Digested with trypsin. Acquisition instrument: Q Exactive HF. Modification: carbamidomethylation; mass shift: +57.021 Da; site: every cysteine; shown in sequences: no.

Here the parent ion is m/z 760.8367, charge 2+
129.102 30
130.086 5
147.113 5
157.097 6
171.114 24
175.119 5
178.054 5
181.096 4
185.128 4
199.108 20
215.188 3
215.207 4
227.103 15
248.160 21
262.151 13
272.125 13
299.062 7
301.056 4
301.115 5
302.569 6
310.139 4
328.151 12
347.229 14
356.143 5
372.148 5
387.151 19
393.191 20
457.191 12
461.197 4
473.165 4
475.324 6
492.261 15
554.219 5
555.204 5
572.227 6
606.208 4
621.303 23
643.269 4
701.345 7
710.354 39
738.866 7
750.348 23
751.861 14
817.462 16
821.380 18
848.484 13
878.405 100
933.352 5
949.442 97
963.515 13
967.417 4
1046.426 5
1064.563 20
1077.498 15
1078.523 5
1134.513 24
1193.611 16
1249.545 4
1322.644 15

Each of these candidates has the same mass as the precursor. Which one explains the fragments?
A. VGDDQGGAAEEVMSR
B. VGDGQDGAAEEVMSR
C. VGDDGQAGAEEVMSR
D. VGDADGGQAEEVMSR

C fits best.

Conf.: 99%
Fragment assignments: y1 (175.119); y2 (262.151); y3 (393.191); y4 (492.261); y5 (621.303); y6 (750.348); y7 (821.380); y8 (878.405); y9 (949.442); y10 (1077.498); y11 (1134.513); y12 (1249.545); b2 (157.097); b3 (272.125); b4 (387.151); b6 (572.227); b7 (643.269); b6-H2O (554.219); b6-NH3 (555.204); a2 (129.102); DGQ internal (301.115)